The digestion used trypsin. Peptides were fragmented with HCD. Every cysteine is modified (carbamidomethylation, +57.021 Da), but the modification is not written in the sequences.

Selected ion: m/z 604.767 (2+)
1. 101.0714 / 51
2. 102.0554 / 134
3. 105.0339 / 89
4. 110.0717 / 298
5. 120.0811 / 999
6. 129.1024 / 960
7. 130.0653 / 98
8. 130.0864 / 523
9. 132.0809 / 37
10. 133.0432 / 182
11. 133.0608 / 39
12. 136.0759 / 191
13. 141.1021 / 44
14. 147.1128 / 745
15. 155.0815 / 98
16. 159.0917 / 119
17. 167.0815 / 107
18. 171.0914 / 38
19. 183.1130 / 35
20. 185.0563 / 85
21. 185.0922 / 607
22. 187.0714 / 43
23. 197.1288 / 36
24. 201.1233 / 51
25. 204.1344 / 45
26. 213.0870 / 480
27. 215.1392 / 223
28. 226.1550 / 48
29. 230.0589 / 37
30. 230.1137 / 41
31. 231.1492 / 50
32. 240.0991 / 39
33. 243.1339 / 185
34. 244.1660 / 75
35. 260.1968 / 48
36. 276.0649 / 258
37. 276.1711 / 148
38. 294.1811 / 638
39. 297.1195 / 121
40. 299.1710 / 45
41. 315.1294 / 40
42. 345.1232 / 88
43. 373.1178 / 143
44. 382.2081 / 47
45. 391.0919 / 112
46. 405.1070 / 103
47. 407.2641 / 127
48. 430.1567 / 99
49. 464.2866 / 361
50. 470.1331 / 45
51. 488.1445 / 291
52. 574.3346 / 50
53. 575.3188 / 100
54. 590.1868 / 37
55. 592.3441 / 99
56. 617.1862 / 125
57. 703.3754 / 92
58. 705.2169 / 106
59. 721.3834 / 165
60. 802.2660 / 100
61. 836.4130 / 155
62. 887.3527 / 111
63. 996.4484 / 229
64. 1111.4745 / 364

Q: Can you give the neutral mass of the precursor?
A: The neutral mass is 1207.519 Da, from (m/z − 1.00728) × 2.

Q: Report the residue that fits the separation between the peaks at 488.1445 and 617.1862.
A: Gap 129.0417: glutamate (E), residue mass 129.0426.

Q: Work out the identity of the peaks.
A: 147.1128 y1; 294.1811 y2; 407.2641 y3; 464.2866 y4; 592.3441 y5; 721.3834 y6; 836.4130 y7; 996.4484 y8; 1111.4745 y9; 213.0870 b2; 373.1178 b3; 488.1445 b4; 617.1862 b5; 802.2660 b7; 129.1024 y1-H2O; 130.0864 y1-NH3; 276.1711 y2-H2O; 575.3188 y5-NH3; 703.3754 y6-H2O; 470.1331 b4-H2O; 185.0922 a2; 345.1232 a3; 276.0649 int(DC); 297.1195 int(EQG-H2O); 299.1710 int(QGL); 315.1294 int(EQG); 391.0919 int(DCD); 405.1070 int(CDE); 430.1567 int(DEQG); 101.0714 Imm-Q; 102.0554 Imm-E; 120.0811 Imm-F; 133.0432 Imm-C(cam)

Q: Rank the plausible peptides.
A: PDCDEQGLFK [99%]

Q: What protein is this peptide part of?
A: Epithelial cell adhesion molecule (Epcam, Q99JW5), residues 97 to 106.

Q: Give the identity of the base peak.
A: Peak m/z 120.0811 -> Imm-F: the immonium ion of phenylalanine.

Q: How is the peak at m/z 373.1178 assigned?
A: It is b3 at m/z 373.1178: the first 3 residues (PDC), charge 1+.

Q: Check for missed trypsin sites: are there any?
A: None present.